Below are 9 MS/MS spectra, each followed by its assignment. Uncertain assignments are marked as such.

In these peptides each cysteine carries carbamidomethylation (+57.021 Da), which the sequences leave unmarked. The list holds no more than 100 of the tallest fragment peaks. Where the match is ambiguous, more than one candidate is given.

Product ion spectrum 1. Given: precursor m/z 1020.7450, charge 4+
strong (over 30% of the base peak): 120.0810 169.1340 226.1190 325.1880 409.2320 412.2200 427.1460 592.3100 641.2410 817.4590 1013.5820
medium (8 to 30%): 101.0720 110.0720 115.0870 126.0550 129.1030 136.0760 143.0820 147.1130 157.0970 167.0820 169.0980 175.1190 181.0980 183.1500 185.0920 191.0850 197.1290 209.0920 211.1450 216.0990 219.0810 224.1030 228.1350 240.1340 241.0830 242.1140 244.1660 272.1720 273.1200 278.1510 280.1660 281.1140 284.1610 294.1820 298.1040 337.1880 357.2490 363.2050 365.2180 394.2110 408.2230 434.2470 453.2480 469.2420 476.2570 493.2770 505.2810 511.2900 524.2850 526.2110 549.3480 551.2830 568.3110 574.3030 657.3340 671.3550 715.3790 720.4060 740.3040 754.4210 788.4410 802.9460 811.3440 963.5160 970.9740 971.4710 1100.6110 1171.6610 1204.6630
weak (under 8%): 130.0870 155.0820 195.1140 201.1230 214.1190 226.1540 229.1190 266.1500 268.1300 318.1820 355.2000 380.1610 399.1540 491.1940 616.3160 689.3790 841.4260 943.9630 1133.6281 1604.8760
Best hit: S[Phospho]M[Oxidation]SGQSFDDVFGPSLNVPVQSPTPPPAAASPVPQVQAFK picked at isotope +2, very weak; or SM[Oxidation]SGQS[Phospho]FDDVFGPSLNVPVQSPTPPPAAASPVPQVQAFK picked at isotope +2, very weak; or SM[Oxidation]S[Phospho]GQSFDDVFGPSLNVPVQSPTPPPAAASPVPQVQAFK picked at isotope +2, very weak; or SM[Oxidation]SGQSFDDVFGPSLNVPVQS[Phospho]PTPPPAAASPVPQVQAFK picked at isotope +2, very weak
What each peak is (top candidate):
  101.0720 imm. Q
  120.0810 imm. F
  129.1030 y1-H2O
  130.0870 y1-NH3
  147.1130 y1
  214.1190 internal AAA
  224.1030 internal GPS-H2O
  240.1340 internal PAA
  242.1140 internal GPS
  266.1500 internal PPA
  273.1200 internal SGQ
  284.1610 internal SPV
  294.1820 y2
  325.1880 internal PVQ
  337.1880 internal PPAA
  355.2000 internal GPSL
  363.2050 internal PPPA
  365.2180 y3
  408.2230 internal PPAAA
  409.2320 y7^2
  412.2200 internal PSLN
  453.2480 internal PQVQ
  476.2570 y4-NH3
  493.2770 y4
  505.2810 internal PPPAAA
  511.2900 internal PSLNV
  524.2850 internal PQVQA
  671.3550 internal PQVQAF
  720.4060 y6
  754.4210 y15^2
  802.9460 y16^2
  817.4590 y7
  1013.5820 y9
  1100.6110 y10
  1171.6610 y11
  1604.8760 y16

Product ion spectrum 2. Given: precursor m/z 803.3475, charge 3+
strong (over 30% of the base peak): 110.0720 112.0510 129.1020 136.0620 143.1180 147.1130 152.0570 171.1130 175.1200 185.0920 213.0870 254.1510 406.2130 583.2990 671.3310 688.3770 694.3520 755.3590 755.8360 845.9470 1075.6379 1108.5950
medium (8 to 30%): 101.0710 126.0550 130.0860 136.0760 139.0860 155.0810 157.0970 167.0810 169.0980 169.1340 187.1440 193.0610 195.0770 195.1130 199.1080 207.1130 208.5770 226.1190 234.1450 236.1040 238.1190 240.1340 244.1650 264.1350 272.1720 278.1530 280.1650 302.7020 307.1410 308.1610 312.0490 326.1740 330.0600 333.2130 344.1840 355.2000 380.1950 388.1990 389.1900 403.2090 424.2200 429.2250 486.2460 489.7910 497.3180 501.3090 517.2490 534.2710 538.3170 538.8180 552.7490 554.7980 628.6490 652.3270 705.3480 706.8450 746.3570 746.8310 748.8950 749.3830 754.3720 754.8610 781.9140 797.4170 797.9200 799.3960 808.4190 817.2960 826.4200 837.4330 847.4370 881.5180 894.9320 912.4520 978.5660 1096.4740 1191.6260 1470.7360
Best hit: VAT[Phospho]TS[Phospho]PPPHAT[Phospho]PVLQHQQMK, weak; or VATT[Phospho]S[Phospho]PPPHAT[Phospho]PVLQHQQMK, very weak
What each peak is (top candidate):
  101.0710 imm. Q
  110.0720 imm. H
  129.1020 y1-H2O
  130.0860 y1-NH3
  143.1180 a2
  147.1130 y1
  171.1130 b2
  254.1510 b3-H3PO4
  278.1530 y2
  355.2000 b4-H3PO4
  388.1990 y3-H2O
  389.1900 y3-NH3
  403.2090 internal PPHA
  406.2130 y3
  429.2250 internal PPPH
  517.2490 y4-NH3
  534.2710 y4
  554.7980 y9^2
  671.3310 y5
  748.8950 y13-H3PO4^2
  797.4170 y14-H3PO4^2
  797.9200 y14-H3PO4^2 iso1
  799.3960 y6
  845.9470 y15-H3PO4^2
  894.9320 y15^2
  1108.5950 y9
  1191.6260 y10-H3PO4

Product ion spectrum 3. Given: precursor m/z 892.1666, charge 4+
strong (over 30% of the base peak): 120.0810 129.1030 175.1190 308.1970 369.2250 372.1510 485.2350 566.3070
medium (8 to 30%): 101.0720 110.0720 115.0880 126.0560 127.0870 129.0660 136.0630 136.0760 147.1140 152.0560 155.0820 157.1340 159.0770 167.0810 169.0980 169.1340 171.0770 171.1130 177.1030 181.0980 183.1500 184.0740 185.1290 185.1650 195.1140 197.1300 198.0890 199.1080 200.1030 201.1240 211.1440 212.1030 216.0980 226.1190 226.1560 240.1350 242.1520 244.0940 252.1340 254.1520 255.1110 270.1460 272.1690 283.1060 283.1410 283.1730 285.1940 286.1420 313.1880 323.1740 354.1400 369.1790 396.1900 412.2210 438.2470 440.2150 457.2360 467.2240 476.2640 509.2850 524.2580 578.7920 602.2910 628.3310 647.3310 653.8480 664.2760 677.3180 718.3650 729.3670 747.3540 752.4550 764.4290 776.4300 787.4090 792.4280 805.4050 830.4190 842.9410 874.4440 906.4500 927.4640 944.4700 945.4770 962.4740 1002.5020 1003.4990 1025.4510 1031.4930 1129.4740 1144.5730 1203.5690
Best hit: GDAGALPPLPGAGS[Phospho]QSAGPGVSALAAALSNTYGAS[Phospho]PPR picked at isotope +2, very weak; or GDAGALPPLPGAGSQS[Phospho]AGPGVSALAAALSNTYGAS[Phospho]PPR picked at isotope +2, very weak; or GDAGALPPLPGAGSQ[Deamidated]S[Phospho]AGPGVSALAAALSNTYGAS[Phospho]PPR picked at isotope +1, very weak; or GDAGALPPLPGAGSQSAGPGVS[Phospho]ALAAALSNTYGAS[Phospho]PPR picked at isotope +2, very weak
What each peak is (top candidate):
  101.0720 imm. Q
  136.0760 imm. Y
  175.1190 y1
  200.1030 internal AGA
  212.1030 internal GPG
  216.0980 a3
  226.1190 internal PGA
  242.1520 internal GAL
  244.0940 b3
  254.1520 internal PGV
  272.1690 y2
  283.1060 b4-H2O
  283.1410 internal PGAG
  308.1970 internal LPP
  313.1880 internal AGAL
  354.1400 b5-H2O
  369.2250 y3
  372.1510 b5
  412.2210 internal PGVSA
  438.2470 y4-H3PO4
  467.2240 b6-H2O
  485.2350 b6
  509.2850 y5-H3PO4
  566.3070 y6-H3PO4
  664.2760 y6
  729.3670 y7-H3PO4
  764.4290 a9
  792.4280 b9
  830.4190 y8-H3PO4
  944.4700 y9-H3PO4
  945.4770 y9-H3PO4 iso1
  1031.4930 y10-H3PO4
  1129.4740 y10
  1144.5730 y11-H3PO4

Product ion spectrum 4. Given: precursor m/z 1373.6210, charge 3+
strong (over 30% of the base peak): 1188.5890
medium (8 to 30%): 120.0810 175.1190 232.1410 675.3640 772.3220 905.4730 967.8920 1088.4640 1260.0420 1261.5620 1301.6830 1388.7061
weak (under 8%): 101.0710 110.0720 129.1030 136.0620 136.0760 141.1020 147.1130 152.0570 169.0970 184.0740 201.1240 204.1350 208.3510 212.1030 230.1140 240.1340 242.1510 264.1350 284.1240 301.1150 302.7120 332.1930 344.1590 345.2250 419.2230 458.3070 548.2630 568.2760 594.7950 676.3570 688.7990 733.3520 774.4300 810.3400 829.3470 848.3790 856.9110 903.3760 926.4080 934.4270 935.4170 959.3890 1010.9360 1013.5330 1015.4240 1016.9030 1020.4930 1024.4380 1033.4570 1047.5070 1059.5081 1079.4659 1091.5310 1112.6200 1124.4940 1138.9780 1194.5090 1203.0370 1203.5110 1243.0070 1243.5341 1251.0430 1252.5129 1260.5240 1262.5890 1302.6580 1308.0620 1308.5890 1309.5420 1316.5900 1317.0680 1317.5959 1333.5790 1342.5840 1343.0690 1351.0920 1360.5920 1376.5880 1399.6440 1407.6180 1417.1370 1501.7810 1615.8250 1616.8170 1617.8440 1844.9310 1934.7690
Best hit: SDS[Phospho]DAASRGPPTHDENGEEIQTQNISIPADMVGCIIGR picked at isotope +1, weak; or SDSDAAS[Phospho]RGPPTHDENGEEIQTQNISIPADMVGCIIGR picked at isotope +1, very weak; or S[Phospho]DSDAASRGPPTHDENGEEIQTQNISIPADMVGCIIGR picked at isotope +1, very weak
What each peak is (top candidate):
  101.0710 imm. Q
  110.0720 imm. H
  141.1020 internal PA-CO
  169.0970 internal PA
  175.1190 y1
  201.1240 internal IS
  212.1030 internal QT-H2O
  230.1140 internal QT
  232.1410 y2
  242.1510 internal IQ
  284.1240 internal PAD
  301.1150 internal ENG
  344.1590 internal TQN
  345.2250 y3
  458.3070 y4
  594.7950 y11^2
  675.3640 y6
  688.7990 b14-H3PO4^2
  772.3220 b8-H3PO4
  774.4300 y7
  810.3400 b16-H3PO4^2
  829.3470 b9-H3PO4
  903.3760 b18-H3PO4^2
  905.4730 y8
  926.4080 b10-H3PO4
  967.8920 b19-H3PO4^2
  1020.4930 y9
  1024.4380 b20-H3PO4^2
  1088.4640 b21-H3PO4^2
  1091.5310 y10
  1124.4940 b12-H3PO4
  1138.9780 b22-H3PO4^2
  1188.5890 y11
  1203.0370 b23-H3PO4^2
  1243.0070 b23-H2O^2
  1260.0420 b24-H3PO4^2
  1261.5620 b13-H3PO4
  1301.6830 y12
  1316.5900 b25-H3PO4^2
  1376.5880 b14-H3PO4
  1388.7061 y13
  1501.7810 y14
  1615.8250 y15
  1616.8170 y15 iso1
  1844.9310 y17
  1934.7690 b19-H3PO4

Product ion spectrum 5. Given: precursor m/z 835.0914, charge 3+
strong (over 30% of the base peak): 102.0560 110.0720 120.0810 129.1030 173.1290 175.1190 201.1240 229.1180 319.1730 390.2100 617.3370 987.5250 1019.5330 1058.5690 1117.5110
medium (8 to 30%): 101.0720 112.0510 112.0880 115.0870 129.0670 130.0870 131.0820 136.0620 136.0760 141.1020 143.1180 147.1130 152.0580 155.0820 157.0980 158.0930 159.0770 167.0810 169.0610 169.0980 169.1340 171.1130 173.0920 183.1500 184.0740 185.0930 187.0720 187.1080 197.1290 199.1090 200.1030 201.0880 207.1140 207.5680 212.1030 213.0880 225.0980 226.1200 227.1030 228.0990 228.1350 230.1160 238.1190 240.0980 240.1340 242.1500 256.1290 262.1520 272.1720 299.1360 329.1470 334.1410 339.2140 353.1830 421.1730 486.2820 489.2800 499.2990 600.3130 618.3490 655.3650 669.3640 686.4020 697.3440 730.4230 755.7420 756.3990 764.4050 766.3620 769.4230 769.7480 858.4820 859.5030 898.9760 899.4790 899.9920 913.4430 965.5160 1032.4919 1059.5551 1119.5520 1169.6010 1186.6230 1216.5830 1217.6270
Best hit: RLS[Phospho]FISFADVVQAEQLQVAGSR picked at isotope +2, very strong
What each peak is:
  101.0720 imm. Q
  102.0560 imm. E
  112.0880 imm. R-NH3
  120.0810 imm. F
  158.0930 y1-NH3
  175.1190 y1
  228.1350 internal VAG
  262.1520 y2
  319.1730 y3
  329.1470 internal QAE
  334.1410 internal FAD
  339.2140 b3-H3PO4
  390.2100 y4
  421.1730 internal SFAD
  486.2820 b4-H3PO4
  489.2800 y5
  600.3130 y6-NH3
  617.3370 y6
  686.4020 b6-H3PO4
  697.3440 b5
  730.4230 y7
  766.3620 b6-H2O
  858.4820 y8
  913.4430 b7-H2O
  987.5250 y9
  1019.5330 b9-H3PO4
  1058.5690 y10
  1117.5110 b9
  1169.6010 y11-NH3
  1186.6230 y11
  1216.5830 b10

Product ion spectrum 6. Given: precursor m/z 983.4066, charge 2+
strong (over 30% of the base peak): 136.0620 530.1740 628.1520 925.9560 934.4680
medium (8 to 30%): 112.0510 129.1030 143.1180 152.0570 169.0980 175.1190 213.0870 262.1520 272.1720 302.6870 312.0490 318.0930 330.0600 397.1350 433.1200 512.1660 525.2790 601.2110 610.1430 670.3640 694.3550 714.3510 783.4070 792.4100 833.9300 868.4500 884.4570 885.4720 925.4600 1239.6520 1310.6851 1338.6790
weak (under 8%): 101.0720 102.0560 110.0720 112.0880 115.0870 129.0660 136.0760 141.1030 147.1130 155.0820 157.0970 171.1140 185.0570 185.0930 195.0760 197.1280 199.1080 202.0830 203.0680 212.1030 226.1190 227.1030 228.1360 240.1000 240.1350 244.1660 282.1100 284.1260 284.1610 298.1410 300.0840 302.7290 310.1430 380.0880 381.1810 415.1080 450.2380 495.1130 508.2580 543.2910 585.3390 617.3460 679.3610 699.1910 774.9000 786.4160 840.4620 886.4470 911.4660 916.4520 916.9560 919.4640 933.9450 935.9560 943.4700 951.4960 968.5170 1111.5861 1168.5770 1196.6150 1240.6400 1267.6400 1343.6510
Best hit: GIGAGDSRPGASLGAAPDS[Phospho]DD, strong
What each peak is:
  112.0880 imm. R-NH3
  143.1180 a2
  171.1140 b2
  226.1190 internal PGA
  228.1360 b3
  240.1350 internal AAP
  284.1260 internal APD
  318.0930 y3-H3PO4
  380.0880 internal PDS[Phospho]
  433.1200 y4-H3PO4
  495.1130 internal PDS[Phospho]D
  530.1740 y5-H3PO4
  601.2110 y6-H3PO4
  610.1430 y5-H2O
  628.1520 y5
  699.1910 y6
  714.3510 b8
  1196.6150 b14
  1239.6520 a15
  1267.6400 b15
  1310.6851 a16
  1338.6790 b16

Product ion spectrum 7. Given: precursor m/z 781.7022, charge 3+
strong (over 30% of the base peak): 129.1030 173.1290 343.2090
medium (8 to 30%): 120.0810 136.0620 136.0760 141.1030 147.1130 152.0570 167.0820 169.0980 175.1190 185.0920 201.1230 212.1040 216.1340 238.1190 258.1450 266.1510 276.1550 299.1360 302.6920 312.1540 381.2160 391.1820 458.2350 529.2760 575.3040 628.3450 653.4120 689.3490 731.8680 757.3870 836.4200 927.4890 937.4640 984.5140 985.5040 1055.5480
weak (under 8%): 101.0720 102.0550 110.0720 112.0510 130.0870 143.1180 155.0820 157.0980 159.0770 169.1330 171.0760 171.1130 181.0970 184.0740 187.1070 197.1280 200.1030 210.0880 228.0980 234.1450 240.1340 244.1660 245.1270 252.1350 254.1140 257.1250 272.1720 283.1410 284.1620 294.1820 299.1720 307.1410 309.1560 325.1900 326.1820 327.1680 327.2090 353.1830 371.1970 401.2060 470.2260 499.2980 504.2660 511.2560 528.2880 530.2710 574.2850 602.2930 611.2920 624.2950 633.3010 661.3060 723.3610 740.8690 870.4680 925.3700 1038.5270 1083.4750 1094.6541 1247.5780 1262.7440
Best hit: SKSTSTS[Phospho]PSVSSAAGGLEVADPAR picked at isotope +1, weak; or SKS[Phospho]TSTSPSVSSAAGGLEVADPAR picked at isotope +1, very weak; or SKSTS[Phospho]TSPSVSSAAGGLEVADPAR picked at isotope +1, very weak; or SKSTST[Phospho]SPSVSSAAGGLEVADPAR picked at isotope +1, very weak
What each peak is (top candidate):
  102.0550 imm. E
  175.1190 y1
  200.1030 internal AAG
  216.1340 b2
  257.1250 internal AAGG
  266.1510 internal PSV-H2O
  284.1620 internal PSV
  299.1720 internal AGGL
  326.1820 y3-NH3
  343.2090 y3
  458.2350 y4
  511.2560 y5-H2O
  529.2760 y5
  574.2850 b6-H2O
  628.3450 y6
  757.3870 y7
  870.4680 y8
  925.3700 b9-H2O
  927.4890 y9
  984.5140 y10
  1038.5270 y11-NH3
  1055.5480 y11

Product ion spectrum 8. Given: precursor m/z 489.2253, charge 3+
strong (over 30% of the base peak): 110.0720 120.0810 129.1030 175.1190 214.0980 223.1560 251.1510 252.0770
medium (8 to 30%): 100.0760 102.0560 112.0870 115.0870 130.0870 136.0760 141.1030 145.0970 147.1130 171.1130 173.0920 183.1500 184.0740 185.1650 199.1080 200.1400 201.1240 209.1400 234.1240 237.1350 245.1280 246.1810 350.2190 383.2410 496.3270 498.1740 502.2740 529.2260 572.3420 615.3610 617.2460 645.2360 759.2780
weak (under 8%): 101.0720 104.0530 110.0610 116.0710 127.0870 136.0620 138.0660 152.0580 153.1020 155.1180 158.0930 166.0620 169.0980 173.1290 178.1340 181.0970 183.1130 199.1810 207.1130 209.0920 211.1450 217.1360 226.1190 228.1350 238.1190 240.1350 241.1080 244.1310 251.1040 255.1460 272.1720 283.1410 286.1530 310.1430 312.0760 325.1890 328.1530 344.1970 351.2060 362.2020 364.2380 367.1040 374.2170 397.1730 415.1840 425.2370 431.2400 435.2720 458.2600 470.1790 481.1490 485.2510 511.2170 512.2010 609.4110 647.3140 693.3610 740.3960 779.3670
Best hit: unassigned

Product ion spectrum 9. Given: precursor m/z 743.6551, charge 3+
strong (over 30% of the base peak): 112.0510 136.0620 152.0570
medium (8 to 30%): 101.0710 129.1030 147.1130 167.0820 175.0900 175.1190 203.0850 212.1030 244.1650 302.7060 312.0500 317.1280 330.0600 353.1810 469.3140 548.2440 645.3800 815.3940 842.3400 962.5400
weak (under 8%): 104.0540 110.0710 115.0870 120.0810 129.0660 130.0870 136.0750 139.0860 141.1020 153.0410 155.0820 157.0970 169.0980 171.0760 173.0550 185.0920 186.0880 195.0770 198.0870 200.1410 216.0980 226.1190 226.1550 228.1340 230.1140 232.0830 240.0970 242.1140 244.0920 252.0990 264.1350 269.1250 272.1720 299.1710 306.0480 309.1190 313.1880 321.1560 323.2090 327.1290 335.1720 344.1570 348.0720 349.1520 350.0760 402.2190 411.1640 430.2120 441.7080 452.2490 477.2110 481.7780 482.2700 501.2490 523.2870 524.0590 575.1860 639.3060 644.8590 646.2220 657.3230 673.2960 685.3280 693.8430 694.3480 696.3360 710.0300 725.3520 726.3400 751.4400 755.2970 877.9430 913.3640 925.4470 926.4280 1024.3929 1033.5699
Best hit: MANLADGATQSQQASSEQS[Phospho]PK, very strong
What each peak is:
  101.0710 imm. Q
  104.0540 imm. M
  129.1030 y1-H2O
  130.0870 y1-NH3
  147.1130 y1
  157.0970 y3-H3PO4^2
  175.0900 a2
  203.0850 b2
  226.1550 y2-H2O
  244.1650 y2
  313.1880 y3-H3PO4
  317.1280 b3
  402.2190 a4
  411.1640 y3
  430.2120 b4
  501.2490 b5
  657.3230 y6-H3PO4
  673.2960 b7
  755.2970 y6
  815.3940 y8-H3PO4
  913.3640 y8
  1024.3929 y9-NH3

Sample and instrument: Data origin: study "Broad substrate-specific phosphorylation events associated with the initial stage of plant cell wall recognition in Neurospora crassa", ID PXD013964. This sample is of Neurospora crassa origin. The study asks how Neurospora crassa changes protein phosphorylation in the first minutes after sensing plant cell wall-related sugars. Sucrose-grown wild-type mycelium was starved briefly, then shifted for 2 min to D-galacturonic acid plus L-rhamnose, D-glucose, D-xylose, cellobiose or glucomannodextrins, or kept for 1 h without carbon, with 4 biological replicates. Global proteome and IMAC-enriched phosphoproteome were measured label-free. The enzyme used for digestion was trypsin. The mass spectrometer used for acquisition was Q Exactive.